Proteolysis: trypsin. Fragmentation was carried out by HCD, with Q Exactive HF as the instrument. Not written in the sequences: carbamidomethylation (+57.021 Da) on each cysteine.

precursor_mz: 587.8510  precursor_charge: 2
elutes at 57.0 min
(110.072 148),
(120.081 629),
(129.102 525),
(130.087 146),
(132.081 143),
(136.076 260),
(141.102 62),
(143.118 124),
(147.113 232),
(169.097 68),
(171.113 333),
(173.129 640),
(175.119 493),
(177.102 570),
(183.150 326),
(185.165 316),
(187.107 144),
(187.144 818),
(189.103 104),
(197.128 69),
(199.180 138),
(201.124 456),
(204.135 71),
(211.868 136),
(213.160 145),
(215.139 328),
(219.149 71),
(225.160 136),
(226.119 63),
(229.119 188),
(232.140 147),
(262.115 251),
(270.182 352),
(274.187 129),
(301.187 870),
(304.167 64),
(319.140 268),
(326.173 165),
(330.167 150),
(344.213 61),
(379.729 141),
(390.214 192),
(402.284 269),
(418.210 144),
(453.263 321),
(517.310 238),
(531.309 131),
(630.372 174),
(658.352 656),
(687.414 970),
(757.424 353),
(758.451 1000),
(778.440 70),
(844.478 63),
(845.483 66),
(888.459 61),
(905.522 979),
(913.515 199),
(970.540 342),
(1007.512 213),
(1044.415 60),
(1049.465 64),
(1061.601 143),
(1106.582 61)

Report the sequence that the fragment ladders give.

Neutral mass 1173.687 Da (precursor m/z 587.8510, 2+).

y series read C-terminus first; origin at water plus a proton (19.018):
y1 175.119: +156.101 = R
y2 274.187: +99.068 = V
y3 402.284: +128.097 = K
y4 517.310: +115.026 = D
y6 687.414: +170.104 = possibly A + V, or G + L/I
y7 758.451: +71.037 = A
y8 905.522: +147.071 = F
y10 1061.601: +156.079 = possibly G + V
Whole peptide (MH+) minus the last y ion: 113.09 = L/I

Reading the b ions from the N-terminus, with a proton (1.007) as the start:
b2 171.113: +170.106 = possibly A + V, or G + L/I
b3 270.182: +99.069 = V

Between the cleavages of b 171.113 and y 1061.601, by the precursor mass: 57.01 = G

Partial sequence: LGVFA[170.104 Da]DKVR. Any L could be I.

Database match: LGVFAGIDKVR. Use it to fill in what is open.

170.104: GI, 170.106 by calculation
Peptide mass: 1173.687 Da (calculated).

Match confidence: 99%
Fragment assignments: 120.081 -> immonium F, 143.118 -> a2, 171.113 -> b2, 175.119 -> y1, 270.182 -> b3, 274.187 -> y2, 304.167 -> int. GVF, 344.213 -> y6(2+), 379.729 -> y7(2+), 402.284 -> y3, 453.263 -> y8(2+), 517.310 -> y4, 531.309 -> y10(2+), 687.414 -> y6, 758.451 -> y7, 905.522 -> y8, 1061.601 -> y10